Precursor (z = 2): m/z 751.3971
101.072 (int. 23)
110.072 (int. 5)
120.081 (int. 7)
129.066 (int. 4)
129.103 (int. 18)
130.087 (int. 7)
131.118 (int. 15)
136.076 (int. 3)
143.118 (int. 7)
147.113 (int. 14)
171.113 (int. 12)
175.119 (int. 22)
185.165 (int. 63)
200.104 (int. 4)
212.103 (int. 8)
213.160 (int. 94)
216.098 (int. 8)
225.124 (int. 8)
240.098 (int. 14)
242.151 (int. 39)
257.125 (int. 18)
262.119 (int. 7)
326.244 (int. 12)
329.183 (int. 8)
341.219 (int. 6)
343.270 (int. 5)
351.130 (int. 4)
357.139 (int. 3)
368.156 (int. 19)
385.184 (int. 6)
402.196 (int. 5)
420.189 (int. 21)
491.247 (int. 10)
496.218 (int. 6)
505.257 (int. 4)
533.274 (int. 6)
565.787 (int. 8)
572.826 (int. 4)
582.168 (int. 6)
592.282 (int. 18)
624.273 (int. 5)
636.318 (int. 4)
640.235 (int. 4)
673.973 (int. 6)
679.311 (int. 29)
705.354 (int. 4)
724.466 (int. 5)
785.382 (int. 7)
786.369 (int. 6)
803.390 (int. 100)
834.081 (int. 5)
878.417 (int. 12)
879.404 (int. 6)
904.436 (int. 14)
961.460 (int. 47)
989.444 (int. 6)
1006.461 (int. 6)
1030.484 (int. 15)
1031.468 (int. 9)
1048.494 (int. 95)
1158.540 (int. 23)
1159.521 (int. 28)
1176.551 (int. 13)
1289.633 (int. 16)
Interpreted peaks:
mz,ion
147.113,y1 +K
491.247,y4 +NTE
803.390,y7 +PNT
402.196,y7^2+
904.436,y8 +T
961.460,y9 +G
1048.494,y10 +S
1176.551,y11 +Q
1289.633,y12 +L
213.160,b2 +IV
326.244,b3 +L
129.103,y1-18
130.087,y1-17
785.382,y7-18
786.369,y7-17
1030.484,y10-18
1031.468,y10-17
1158.540,y11-18
1159.521,y11-17
636.318,y12-18^2+
185.165,a2
212.103,int. PN
216.098,int. QS
242.151,int. LQ
329.183,int. LQS
341.219,int. VLQ
101.072,Imm-Q
Call: IVLQSGTPNTNTEK (confidence 99%)
Precursor error: +0.8 ppm
Share of listed intensity explained: 68%
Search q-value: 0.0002
Taxon: Trypanosoma brucei
Observed mass: 1500.780 Da
Order not shown by the fragments: I1-V2, P8-T10, N11-E13

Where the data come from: Material from Trypanosoma brucei was analysed. Sample conditions: material: cells; time: bloodstream form. Enzyme: trypsin. The mass spectrometer was Q Exactive. The software merged each recognised isotope cluster into one peak at charge 1.